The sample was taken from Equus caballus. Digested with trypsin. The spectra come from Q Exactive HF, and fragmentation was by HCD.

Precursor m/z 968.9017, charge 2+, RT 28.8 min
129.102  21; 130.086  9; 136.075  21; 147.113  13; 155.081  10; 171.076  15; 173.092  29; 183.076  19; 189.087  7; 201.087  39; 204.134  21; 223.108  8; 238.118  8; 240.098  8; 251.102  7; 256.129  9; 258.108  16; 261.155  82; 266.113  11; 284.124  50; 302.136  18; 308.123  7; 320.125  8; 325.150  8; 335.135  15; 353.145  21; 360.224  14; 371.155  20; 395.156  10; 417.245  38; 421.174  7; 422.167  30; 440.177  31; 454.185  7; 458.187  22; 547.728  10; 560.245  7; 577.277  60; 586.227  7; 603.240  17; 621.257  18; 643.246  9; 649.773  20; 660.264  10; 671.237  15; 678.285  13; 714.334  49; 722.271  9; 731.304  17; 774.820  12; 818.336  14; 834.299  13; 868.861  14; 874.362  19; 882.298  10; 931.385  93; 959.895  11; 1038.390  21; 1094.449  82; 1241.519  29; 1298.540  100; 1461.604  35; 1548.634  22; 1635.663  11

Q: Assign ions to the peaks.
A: 147.11 (y1) | 204.13 (y2) | 261.16 (y3) | 360.22 (y4) | 417.25 (y5) | 577.28 (y6) | 714.33 (y7) | 874.36 (y8) | 931.39 (y9) | 1094.45 (y10) | 547.73 (y10(2+)) | 1241.52 (y11) | 621.26 (y11(2+)) | 1298.54 (y12) | 649.77 (y12(2+)) | 1461.60 (y13) | 731.30 (y13(2+)) | 1548.63 (y14) | 774.82 (y14(2+)) | 1635.66 (y15) | 818.34 (y15(2+)) | 868.86 (y16(2+)) | 201.09 (b2) | 302.14 (b3) | 129.10 (y1-H2O) | 130.09 (y1-NH3) | 560.25 (y6-NH3) | 183.08 (b2-H2O) | 284.12 (b3-H2O) | 371.16 (b4-H2O) | 458.19 (b5-H2O) | 173.09 (a2) | 959.90 (prec-H2O(2+)) | 171.08 (internal TS-H2O) | 189.09 (internal TS) | 223.11 (internal SY-CO) | 251.10 (internal SY) | 308.12 (internal SYG) | 395.16 (internal SSYG) | 454.19 (internal HC(cam)GV) | 136.08 (Imm-Y)

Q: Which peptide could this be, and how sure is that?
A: EATSSYGFYGC(cam)HC(cam)GVGGK
ID confidence: very high, 99%

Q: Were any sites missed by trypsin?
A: No missed cleavages.